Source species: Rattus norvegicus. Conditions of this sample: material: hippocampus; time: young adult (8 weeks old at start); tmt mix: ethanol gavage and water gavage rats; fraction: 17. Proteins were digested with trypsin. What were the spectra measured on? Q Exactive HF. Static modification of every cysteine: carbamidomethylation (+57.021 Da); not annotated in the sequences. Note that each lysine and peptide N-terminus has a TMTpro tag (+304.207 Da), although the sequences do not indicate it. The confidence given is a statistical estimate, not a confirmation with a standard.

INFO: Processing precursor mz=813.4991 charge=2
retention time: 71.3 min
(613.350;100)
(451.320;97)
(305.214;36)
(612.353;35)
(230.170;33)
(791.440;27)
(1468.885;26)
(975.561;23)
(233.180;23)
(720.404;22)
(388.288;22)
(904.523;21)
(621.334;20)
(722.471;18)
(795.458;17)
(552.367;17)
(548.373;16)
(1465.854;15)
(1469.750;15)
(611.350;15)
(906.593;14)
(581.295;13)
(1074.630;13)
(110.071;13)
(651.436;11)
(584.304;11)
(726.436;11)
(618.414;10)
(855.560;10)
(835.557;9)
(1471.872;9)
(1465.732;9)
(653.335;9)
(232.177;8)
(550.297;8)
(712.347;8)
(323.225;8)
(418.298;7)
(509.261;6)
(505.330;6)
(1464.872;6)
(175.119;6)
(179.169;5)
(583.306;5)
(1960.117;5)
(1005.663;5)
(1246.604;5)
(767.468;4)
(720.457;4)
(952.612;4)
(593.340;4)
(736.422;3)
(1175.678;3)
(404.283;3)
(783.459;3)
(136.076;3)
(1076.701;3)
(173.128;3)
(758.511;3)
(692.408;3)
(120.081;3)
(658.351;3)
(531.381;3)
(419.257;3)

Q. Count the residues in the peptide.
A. Its length is 11 residues.

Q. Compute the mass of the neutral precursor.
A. The m/z less the proton mass (1.00728), all multiplied by 2, is 1624.984 Da.

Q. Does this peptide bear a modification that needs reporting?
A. No, none.

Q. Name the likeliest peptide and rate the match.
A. GGMAVALAVTK (0.99)

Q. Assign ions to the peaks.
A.
* 305.214 = tag ion
* 419.257 = b2
* 451.320 = y1
* 550.297 = b3
* 552.367 = y2
* 593.340 = a4
* 621.334 = b4
* 651.436 = y3
* 692.408 = a5
* 720.404 = b5
* 722.471 = y4
* 791.440 = b6
* 835.557 = y5
* 904.523 = b7
* 906.593 = y6
* 975.561 = b8
* 1005.663 = y7
* 1074.630 = b9
* 1076.701 = y8
* 1175.678 = b10

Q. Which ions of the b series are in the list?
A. b2, b3, b4, b5, b6, b7, b8, b9 and b10.

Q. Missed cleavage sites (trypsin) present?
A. No, none.

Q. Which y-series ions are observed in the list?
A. y1, y2, y3, y4, y5, y6, y7 and y8.

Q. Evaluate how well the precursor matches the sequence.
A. By calculation the m/z is 813.4988, which means an error of +0.3 ppm.